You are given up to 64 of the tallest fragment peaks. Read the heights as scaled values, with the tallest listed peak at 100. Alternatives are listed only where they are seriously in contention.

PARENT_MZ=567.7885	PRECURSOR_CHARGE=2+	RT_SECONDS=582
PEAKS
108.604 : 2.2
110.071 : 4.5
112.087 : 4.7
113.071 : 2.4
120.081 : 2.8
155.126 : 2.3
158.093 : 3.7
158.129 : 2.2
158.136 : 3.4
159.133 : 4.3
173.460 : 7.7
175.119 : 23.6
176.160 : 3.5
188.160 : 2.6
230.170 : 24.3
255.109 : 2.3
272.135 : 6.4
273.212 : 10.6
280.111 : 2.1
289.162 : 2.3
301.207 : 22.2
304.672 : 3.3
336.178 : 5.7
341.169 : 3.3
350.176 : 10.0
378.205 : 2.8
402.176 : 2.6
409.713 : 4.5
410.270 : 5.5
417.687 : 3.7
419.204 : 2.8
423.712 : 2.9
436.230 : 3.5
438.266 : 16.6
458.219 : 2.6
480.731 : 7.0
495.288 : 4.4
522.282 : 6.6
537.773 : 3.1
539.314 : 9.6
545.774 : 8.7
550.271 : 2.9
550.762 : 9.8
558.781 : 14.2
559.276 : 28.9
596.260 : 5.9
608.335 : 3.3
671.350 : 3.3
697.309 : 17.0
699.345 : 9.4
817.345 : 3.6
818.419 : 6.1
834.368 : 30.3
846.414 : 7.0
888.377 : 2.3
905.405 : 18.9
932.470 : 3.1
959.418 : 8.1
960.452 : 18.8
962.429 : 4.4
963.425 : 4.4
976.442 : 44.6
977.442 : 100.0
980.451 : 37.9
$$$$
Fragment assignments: y1 175.119; y2 289.162; y3 436.230; y4 596.260; y5 697.309; y6 834.368; y6^2+ 417.687; b1 301.207; b2 438.266; b3 539.314; b4 699.345; b4^2+ 350.176; b5 846.414; b5^2+ 423.712; b6 960.452; b6^2+ 480.731; y1-17 158.093; y2-17 272.135; y3-17 419.204; y6-17 817.345; b4-18^2+ 341.169; a1 273.212; a2 410.270; a4 671.350; a5 818.419; p-18^2+ 558.781; p-17^2+ 559.276; immonium H 110.071; immonium R-17 112.087; immonium F 120.081; tag ion 230.170
Peptide: [TMT6plex]-AHTC[Carbamidomethyl]FNR
Certainty: near certain, 99%
Other contenders: none in contention
Molecular formula: C45[13C]4H76N15[15N]O13S; Monoisotopic mass: 1133.5603 Da; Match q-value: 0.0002; Observed mass: 1133.562 Da; Residues whose order the peaks leave open: none

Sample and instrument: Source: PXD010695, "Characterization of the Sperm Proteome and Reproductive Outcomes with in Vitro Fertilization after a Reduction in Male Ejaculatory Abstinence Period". The sample material stems from Homo sapiens. Sample conditions: material: sperm from semen; clinical group: normal. The protease used was trypsin. The fragmentation method was HCD, and the measurements were made on Orbitrap Fusion.